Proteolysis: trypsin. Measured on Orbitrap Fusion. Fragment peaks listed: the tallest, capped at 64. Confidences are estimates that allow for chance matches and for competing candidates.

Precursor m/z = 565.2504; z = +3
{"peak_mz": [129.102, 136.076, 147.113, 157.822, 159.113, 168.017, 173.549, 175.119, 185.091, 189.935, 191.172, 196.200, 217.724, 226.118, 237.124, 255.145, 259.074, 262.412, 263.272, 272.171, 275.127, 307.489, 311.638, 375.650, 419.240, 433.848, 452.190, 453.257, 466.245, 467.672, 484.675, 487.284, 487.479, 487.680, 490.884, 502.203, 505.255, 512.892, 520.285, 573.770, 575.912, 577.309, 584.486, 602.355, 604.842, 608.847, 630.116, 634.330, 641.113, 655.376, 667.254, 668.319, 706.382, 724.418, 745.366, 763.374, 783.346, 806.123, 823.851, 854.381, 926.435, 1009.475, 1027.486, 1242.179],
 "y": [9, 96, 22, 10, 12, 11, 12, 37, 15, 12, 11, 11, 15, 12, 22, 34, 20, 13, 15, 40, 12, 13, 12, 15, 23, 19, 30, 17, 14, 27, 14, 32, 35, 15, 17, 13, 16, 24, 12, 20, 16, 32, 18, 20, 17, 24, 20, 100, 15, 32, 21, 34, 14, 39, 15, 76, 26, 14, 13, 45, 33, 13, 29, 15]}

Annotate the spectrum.
mz,ion
175.12,y1 +R
272.17,y2 +P
419.24,y3 +F
520.29,y4 +T
577.31,y5 +G
634.33,y6 +G
763.37,y7 +E
926.44,y8 +Y
1027.49,y9 +T
667.25,b6
255.15,y2-NH3
745.37,y7-H2O
1009.48,y9-H2O
573.77,y10-H2O++
375.65,b7-H2O++
136.08,Imm-Y

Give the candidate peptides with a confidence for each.
GGDYHHTYEGGTFPR
Estimated confidence: confident
Runners-up: none close

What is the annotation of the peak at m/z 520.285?
What appears at m/z 520.285 is y4, namely the last 4 residues (TFPR), charge 1+.